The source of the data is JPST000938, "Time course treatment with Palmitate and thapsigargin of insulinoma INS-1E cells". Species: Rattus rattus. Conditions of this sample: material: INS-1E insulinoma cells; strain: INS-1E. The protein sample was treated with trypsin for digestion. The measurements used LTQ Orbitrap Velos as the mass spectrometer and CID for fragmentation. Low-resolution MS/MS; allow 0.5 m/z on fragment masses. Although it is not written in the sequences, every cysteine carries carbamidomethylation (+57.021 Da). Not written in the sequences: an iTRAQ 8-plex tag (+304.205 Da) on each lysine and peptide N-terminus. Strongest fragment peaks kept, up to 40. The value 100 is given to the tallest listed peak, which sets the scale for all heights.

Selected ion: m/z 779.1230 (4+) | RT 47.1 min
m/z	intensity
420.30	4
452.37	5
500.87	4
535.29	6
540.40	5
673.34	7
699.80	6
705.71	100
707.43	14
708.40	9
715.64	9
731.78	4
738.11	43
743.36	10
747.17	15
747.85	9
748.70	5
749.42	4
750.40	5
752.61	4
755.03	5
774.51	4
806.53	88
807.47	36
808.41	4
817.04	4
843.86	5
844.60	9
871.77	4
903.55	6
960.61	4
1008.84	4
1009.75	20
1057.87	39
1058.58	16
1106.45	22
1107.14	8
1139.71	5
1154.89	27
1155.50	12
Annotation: 420.30 b1, 705.71 y18+++, 707.43 b4, 738.11 y19+++, 806.53 b5, 807.47 b5 M+1, 903.55 b6, 1057.87 y18++, 1106.45 y19++, 1154.89 y20++
Candidates:
* DATDVPPPPCQTPAGPETEEEPYRR (high, 90%)
Mods: only the fixed ones
Molecular formula: C126[13C]7H205N36[15N]O47S
Bond coverage: 5 of 24
Observed mass: 3112.463 Da